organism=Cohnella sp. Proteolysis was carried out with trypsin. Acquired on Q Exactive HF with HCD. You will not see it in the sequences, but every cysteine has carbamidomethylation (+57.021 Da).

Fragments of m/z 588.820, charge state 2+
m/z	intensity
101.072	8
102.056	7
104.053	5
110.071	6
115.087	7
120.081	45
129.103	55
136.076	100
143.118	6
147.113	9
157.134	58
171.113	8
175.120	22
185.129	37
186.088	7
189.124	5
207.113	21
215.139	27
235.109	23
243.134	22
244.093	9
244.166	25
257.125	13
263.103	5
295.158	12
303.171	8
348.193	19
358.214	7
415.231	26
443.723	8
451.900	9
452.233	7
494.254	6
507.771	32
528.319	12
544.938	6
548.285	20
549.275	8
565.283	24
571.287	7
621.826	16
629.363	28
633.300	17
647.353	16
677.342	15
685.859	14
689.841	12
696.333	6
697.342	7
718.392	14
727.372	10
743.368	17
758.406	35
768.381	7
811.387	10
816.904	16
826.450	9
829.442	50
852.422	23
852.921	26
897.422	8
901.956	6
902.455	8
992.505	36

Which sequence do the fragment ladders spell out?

Precursor at m/z 588.820 and 2+, hence neutral mass 1175.625 Da.

y series, C-terminal end first, starting from the mass of water plus a proton (19.018):
y1 147.113: +128.095 = K
y2 244.166: +97.053 = P
y3 358.214: +114.048 = N
y4 415.231: +57.017 = G
y5 528.319: +113.088 = L/I
y6 629.363: +101.044 = T
y7 758.406: +129.043 = E
y8 829.442: +71.036 = A
y9 992.505: +163.063 = Y
From: last y ion; to: whole peptide (MH+); difference: 184.13 = a gap that could be A + L/I

b series, N-terminal end first, starting from the mass of a proton (1.007):
b2 185.129: +184.122 = a gap that could be A + L/I
b3 348.193: +163.064 = Y

So far the sequence reads {184.122}YAETLGNPK, with masses in place of the unread parts. L = Leu or Ile.

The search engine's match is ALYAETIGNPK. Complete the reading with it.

Gap 184.122 -> AL (184.121)
Its calculated mass is 1175.619 Da, and the precursor gives 1175.625.

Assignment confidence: very high
Labelled peaks: 147.113 = y1, 244.166 = y2, 358.214 = y3, 415.231 = y4, 528.319 = y5, 629.363 = y6, 758.406 = y7, 829.442 = y8, 992.505 = y9, 185.129 = b2, 348.193 = b3, 129.103 = y1-H2O, 157.134 = a2, 102.056 = Imm-E, 136.076 = Imm-Y